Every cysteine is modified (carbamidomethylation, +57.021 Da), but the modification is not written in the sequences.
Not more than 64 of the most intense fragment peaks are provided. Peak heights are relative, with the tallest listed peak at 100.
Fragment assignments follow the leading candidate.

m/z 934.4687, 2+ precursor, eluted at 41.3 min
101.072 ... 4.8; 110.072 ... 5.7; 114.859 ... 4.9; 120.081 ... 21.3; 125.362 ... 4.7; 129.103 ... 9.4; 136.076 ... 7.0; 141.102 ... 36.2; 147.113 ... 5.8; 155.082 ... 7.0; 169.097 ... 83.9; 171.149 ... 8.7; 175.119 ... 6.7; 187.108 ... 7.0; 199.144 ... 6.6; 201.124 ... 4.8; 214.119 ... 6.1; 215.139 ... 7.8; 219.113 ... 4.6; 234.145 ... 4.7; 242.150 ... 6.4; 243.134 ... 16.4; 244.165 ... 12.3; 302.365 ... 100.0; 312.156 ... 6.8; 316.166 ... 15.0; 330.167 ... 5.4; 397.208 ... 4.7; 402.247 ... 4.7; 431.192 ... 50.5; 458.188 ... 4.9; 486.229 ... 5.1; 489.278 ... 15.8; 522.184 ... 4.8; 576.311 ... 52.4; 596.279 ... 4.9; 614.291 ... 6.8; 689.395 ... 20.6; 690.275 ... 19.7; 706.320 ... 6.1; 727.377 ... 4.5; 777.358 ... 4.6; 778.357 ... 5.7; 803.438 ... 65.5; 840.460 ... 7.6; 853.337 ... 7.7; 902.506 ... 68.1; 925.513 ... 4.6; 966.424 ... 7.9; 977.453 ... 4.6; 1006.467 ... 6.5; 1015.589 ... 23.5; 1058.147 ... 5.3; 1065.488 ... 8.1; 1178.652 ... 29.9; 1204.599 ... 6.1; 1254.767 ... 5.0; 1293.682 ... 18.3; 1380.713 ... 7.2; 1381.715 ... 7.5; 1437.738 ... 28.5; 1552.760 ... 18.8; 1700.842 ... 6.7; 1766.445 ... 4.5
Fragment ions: b2 = 169.097, y8 = 902.506, y7 = 803.438, y5 = 576.311, b4 = 431.192, a2 = 141.102, y10 = 1178.652, y13 = 1437.738, y9 = 1015.589, immonium F = 120.081, y6 = 689.395, b7 = 690.275, y14 = 1552.760, y11 = 1293.682, y4 = 489.278, b3 = 316.166, b10 = 1065.488, b9 = 966.424, b8 = 853.337, y12 M+1 = 1381.715, y12 = 1380.713, immonium Y = 136.076, y1 = 175.119, int(VN) = 214.119, int(IS) = 201.124, y3 = 402.247, int(AF) = 219.113
Interpretation: PAFDGSDYIVNISSINR (99%)
Modifications: none | Theoretical neutral mass: 1866.9112 Da | Intensity explained: 66% | Protein's organism: Legionella pneumophila | Observed mass: 1866.923 Da | Residues the ladder does not order: P1-A2, I15-N16

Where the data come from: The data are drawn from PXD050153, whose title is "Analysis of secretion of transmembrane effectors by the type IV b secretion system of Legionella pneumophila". Biological source: Legionella pneumophila. Peptides were produced with trypsin as the protease. Acquired on Q Exactive with HCD.